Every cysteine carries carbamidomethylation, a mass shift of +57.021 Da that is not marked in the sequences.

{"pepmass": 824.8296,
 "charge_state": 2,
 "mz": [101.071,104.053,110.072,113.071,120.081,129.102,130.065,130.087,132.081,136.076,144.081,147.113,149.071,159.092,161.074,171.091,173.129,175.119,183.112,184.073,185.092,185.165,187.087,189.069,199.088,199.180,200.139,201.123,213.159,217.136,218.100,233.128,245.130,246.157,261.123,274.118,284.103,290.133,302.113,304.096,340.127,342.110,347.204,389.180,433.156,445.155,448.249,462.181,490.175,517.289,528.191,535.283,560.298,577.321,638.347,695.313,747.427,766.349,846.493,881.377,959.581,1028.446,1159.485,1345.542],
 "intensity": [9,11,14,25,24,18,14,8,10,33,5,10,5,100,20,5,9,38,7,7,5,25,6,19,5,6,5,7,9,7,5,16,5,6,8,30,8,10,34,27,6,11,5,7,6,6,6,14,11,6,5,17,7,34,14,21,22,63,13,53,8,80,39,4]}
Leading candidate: GMDWMFDACSTTAR, firm
Calculated monoisotopic mass: 1647.6480 Da
Intensity explained: 59%
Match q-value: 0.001
Protein match: Ketol-acid reductoisomerase, mitochondrial (ilv-2, P38674)
Residues: 314-327
Cleavage: one end was not made by the enzyme
Peak annotations: y1 +R at 175.119 | y2 +A at 246.157 | y3 +T at 347.204 | y4 +T at 448.249 | y5 +S at 535.283 | y6 +C at 695.313 | y7 +A at 766.349 | y8 +D at 881.377 | y9 +F at 1028.446 | y10 +M at 1159.485 | b2 +GM at 189.069 | b3 +D at 304.096 | b4 +W at 490.175 | a2 at 161.074 | a4 at 462.181 | internal DW-CO at 274.118 | internal STT at 290.133 | internal DW at 302.113 | internal MDW at 433.156 | M immonium at 104.053 | F immonium at 120.081 | W immonium at 159.092

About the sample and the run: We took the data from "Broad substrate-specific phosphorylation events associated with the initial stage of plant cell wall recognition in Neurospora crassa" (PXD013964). The analysed material came from Neurospora crassa. Sample details: strain: FGSC 2489; genotype: wild type; medium: Vogel's salts, pre-grown on 2% sucrose; treatment: glucomannodextrins; dose: 2 mM; time: 2 minute. Proteolysis: trypsin. Tandem mass spectra were obtained on Q Exactive.